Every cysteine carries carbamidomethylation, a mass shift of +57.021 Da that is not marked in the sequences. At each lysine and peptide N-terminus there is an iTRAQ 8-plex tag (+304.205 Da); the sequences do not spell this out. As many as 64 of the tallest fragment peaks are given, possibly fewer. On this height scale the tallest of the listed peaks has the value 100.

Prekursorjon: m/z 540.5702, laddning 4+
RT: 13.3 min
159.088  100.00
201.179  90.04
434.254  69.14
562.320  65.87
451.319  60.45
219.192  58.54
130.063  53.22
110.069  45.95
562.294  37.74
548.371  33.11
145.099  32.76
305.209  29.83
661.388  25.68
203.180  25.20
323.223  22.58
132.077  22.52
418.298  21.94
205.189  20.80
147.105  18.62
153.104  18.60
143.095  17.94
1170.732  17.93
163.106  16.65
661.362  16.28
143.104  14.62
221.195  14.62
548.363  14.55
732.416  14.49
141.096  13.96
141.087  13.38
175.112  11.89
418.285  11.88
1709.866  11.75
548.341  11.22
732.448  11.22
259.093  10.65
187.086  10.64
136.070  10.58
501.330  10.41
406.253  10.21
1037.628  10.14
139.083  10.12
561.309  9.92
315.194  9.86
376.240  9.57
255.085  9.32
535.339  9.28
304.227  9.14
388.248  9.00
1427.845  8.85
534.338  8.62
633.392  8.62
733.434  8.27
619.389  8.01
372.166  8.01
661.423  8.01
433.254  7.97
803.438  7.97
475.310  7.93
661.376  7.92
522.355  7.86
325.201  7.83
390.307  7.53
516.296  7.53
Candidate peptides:
1) EQVAAWTADKK	almost certain
Modified residues: only the fixed ones
Explained intensity: 22%
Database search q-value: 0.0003
Measured neutral mass: 2158.252 Da
Ions assigned:
159.088  100.00 [?]
201.179  90.04 [?]
434.254  69.14 [b1]
562.320  65.87 [b2]
451.319  60.45 [y1]
219.192  58.54 [?]
130.063  53.22 [?]
110.069  45.95 [?]
562.294  37.74 [?]
548.371  33.11 [?]
145.099  32.76 [?]
305.209  29.83 [?]
661.388  25.68 [b3]
203.180  25.20 [?]
323.223  22.58 [?]
132.077  22.52 [?]
418.298  21.94 [?]
205.189  20.80 [?]
147.105  18.62 [?]
153.104  18.60 [?]
143.095  17.94 [?]
1170.732  17.93 [y5]
163.106  16.65 [?]
661.362  16.28 [?]
143.104  14.62 [?]
221.195  14.62 [?]
548.363  14.55 [?]
732.416  14.49 [b4]
141.096  13.96 [?]
141.087  13.38 [?]
175.112  11.89 [?]
418.285  11.88 [?]
1709.866  11.75 [?]
548.341  11.22 [?]
732.448  11.22 [?]
259.093  10.65 [?]
187.086  10.64 [?]
136.070  10.58 [?]
501.330  10.41 [?]
406.253  10.21 [a1]
1037.628  10.14 [?]
139.083  10.12 [?]
561.309  9.92 [?]
315.194  9.86 [?]
376.240  9.57 [?]
255.085  9.32 [?]
535.339  9.28 [y4 2+]
304.227  9.14 [?]
388.248  9.00 [?]
1427.845  8.85 [y7]
534.338  8.62 [?]
633.392  8.62 [a3]
733.434  8.27 [?]
619.389  8.01 [?]
372.166  8.01 [?]
661.423  8.01 [?]
433.254  7.97 [?]
803.438  7.97 [?]
475.310  7.93 [?]
661.376  7.92 [?]
522.355  7.86 [?]
325.201  7.83 [?]
390.307  7.53 [?]
516.296  7.53 [?]

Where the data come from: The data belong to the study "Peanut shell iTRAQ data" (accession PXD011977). Organism(s): Arachis hypogaea. Sample details: run type: fraction series; material: shell; extract: high-pH reversed-phase peptide fraction; itraq channels: mixed treatment conditions. Enzymatic digestion was performed using trypsin. Instrument = TripleTOF 5600.